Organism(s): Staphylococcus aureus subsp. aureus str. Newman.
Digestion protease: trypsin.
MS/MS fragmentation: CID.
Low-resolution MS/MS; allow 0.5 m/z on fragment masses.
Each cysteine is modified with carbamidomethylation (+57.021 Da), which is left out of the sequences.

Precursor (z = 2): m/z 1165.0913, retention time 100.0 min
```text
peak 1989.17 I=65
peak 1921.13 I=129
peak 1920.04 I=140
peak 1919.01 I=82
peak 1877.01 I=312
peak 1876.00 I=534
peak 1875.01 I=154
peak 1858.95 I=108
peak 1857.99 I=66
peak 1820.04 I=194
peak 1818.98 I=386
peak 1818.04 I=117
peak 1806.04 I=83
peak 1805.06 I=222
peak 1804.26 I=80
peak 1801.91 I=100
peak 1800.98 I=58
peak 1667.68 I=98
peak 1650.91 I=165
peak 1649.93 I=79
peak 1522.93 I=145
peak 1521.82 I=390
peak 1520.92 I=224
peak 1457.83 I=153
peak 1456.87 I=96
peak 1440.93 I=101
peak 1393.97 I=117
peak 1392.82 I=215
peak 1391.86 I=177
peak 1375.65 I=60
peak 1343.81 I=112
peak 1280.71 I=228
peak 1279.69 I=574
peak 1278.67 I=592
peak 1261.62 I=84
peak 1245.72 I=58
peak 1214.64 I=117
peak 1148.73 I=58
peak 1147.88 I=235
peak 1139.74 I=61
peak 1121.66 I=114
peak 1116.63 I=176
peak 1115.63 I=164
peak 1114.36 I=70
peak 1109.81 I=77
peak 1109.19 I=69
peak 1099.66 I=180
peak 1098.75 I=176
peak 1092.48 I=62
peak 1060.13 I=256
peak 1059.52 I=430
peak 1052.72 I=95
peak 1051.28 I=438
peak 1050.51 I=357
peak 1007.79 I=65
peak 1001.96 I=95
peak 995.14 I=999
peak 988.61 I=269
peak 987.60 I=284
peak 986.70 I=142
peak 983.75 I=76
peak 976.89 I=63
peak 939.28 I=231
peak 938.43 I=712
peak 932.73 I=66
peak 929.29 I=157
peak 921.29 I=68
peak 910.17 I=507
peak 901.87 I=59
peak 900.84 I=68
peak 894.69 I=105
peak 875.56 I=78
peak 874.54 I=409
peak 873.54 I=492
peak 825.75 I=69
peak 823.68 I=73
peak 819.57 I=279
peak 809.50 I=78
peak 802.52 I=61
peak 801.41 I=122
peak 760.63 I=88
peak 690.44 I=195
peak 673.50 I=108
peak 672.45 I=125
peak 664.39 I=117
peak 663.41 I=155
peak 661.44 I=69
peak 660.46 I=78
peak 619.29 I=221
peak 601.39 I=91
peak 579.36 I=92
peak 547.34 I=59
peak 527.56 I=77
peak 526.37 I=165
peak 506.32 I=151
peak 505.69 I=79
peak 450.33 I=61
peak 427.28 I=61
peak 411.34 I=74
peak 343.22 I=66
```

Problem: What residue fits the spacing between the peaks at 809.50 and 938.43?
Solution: Delta = 128.93; match: glutamate (E) (residue mass 129.04).

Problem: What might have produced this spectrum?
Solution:
  IVEIGPAEEIYQNPLHDYTK [99%]

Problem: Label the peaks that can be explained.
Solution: y3 at 411.34; a4 at 427.28; y4 at 526.37; y4 isotope at 527.56; y5 at 663.41; b8 at 809.50; y13^2 at 825.75; y7 at 873.54; b9 at 938.43; b9 isotope at 939.28; y8 at 987.60; y9 at 1115.63; b11 at 1214.64; y10-NH3 at 1261.62; y10 at 1278.67; y10 isotope at 1279.69; y11 at 1391.86; b13 at 1456.87; y12 at 1520.92; y15-NH3 at 1800.98; y15 at 1818.04; y16-NH3 at 1857.99; y16 at 1875.01; b17 at 1919.01